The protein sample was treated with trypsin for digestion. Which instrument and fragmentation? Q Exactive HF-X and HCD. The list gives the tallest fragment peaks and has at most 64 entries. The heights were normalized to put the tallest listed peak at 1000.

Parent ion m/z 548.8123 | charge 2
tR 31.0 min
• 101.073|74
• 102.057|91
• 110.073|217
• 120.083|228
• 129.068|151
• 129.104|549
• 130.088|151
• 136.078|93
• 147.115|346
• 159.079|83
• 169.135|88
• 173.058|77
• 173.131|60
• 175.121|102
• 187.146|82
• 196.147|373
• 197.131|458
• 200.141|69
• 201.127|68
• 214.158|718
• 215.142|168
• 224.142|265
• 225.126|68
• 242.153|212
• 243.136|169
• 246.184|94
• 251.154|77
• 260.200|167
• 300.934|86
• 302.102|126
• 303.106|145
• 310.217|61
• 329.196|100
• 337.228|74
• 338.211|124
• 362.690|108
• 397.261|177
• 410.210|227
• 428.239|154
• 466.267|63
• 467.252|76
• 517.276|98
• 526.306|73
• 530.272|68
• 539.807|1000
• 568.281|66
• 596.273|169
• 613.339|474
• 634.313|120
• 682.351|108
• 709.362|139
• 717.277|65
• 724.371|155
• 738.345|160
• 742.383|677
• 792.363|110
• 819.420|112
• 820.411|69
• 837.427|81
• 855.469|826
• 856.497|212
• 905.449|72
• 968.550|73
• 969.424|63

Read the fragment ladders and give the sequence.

Neutral mass 1095.610 Da (precursor m/z 548.8123, 2+).

The y series is read from the C-terminus and starts from water plus a proton (19.018):
y1 147.115: +128.097 = K
y2 260.200: +113.085 = L/I
y3 397.261: +137.061 = H
y4 526.306: +129.045 = E
y5 613.339: +87.033 = S
y6 742.383: +129.044 = E
y7 855.469: +113.086 = L/I
y8 968.550: +113.081 = L/I
The last y ion falls 128.07 short of MH+, which corresponds to Q

b fragments, read from the N-terminus, starting with one proton (1.007):
b2 242.153: +241.146 = a mass that would fit L/I + Q
b ion 837.427: +595.274 = a stretch that the mass alone does not identify
MH+ minus water minus the last b ion: 241.18 = a mass that would fit K + L/I

Peptide matched to the spectrum: QIIESEHLK, computed mass 1095.592 Da. The steps do not tell L from I, so the letters chosen there are not shown by the ladders.

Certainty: near certain, 99%
Identified fragments: 147.115 -> y1; 260.200 -> y2; 397.261 -> y3; 526.306 -> y4; 613.339 -> y5; 742.383 -> y6; 855.469 -> y7; 428.239 -> y7^2; 968.550 -> y8; 242.153 -> b2; 837.427 -> b7; 129.104 -> y1-H2O; 130.088 -> y1-NH3; 724.371 -> y6-H2O; 362.690 -> y6-H2O^2; 224.142 -> b2-H2O; 225.126 -> b2-NH3; 337.228 -> b3-H2O; 338.211 -> b3-NH3; 467.252 -> b4-NH3; 682.351 -> b6-H2O; 410.210 -> b7-H2O^2; 101.073 -> a1; 214.158 -> a2; 539.807 -> precursor-H2O^2; 215.142 -> internal IE-CO; 243.136 -> internal IE; 251.154 -> internal HL; 102.057 -> imm E; 110.073 -> imm H